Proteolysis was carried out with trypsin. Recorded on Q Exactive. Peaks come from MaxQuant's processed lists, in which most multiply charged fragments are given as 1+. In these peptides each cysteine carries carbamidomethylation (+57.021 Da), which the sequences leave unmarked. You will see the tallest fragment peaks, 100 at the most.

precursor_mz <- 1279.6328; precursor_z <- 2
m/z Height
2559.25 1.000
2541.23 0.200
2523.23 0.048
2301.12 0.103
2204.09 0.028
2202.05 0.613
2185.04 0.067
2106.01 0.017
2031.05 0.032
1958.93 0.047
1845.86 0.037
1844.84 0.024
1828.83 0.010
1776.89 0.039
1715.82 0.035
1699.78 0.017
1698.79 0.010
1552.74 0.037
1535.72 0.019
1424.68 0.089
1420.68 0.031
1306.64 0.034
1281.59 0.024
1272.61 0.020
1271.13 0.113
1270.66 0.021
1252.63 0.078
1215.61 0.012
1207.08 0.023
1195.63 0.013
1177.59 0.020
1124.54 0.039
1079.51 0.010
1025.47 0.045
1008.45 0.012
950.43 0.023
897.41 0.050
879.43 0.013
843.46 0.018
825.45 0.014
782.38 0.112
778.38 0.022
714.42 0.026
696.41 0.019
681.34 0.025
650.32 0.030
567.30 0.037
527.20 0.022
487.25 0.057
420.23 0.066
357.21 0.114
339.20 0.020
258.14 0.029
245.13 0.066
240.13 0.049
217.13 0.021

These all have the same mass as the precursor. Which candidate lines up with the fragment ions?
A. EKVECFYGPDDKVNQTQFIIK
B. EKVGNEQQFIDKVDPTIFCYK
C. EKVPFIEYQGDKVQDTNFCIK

EKVPFIEYQGDKVQDTNFCIK (C). Totals of matched b and y ions: 4 for A, 5 for B and 20 for C.

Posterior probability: 99%
Matched peaks:
ion	m/z
internal PF-CO	217.13
b2-H2O	240.13
internal PF	245.13
b2	258.14
b3-H2O	339.20
b3	357.21
y3	420.23
internal PFIE	487.25
y4	567.30
internal PFIEY	650.32
y5	681.34
b6-H2O	696.41
b6	714.42
internal PFIEYQ	778.38
y6	782.38
b7-H2O	825.45
b7	843.46
y7	897.41
y8-NH3	1008.45
y8	1025.47
y9	1124.54
y10	1252.63
b11	1306.64
y12	1424.68
y13-NH3	1535.72
y13	1552.74
y14-NH3	1698.79
y14-NH3 isotope	1699.78
y14	1715.82
b15	1776.89
y15	1844.84
y18-NH3	2185.04
y18	2202.05
y19	2301.12